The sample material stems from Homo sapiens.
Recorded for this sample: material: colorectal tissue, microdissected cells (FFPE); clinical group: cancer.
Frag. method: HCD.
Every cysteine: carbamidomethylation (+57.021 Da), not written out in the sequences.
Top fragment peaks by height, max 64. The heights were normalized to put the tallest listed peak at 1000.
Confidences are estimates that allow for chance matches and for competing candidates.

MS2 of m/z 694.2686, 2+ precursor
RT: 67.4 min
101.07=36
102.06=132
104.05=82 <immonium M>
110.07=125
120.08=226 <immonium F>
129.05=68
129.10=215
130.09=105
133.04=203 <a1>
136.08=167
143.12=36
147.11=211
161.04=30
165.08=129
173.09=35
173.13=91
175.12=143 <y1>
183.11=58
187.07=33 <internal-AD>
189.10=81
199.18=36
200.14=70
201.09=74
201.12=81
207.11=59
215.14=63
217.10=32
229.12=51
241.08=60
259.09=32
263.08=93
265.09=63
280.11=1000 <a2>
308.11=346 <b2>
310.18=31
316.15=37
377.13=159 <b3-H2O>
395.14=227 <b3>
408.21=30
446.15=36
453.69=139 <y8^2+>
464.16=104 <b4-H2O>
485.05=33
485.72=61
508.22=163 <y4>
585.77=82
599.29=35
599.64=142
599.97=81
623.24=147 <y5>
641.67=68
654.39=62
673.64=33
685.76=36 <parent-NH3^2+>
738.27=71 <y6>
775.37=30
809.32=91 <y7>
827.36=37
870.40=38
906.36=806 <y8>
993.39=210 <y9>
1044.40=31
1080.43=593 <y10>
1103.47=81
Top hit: CFSSPADDSMDR - confident
Formula: C54H82N16O23S2; Calculated monoisotopic mass: 1386.5180 Da; Cleavages seen: 8 of 11; From protein: Hsp70-binding protein 1 (HSPBP1, Q9NZL4)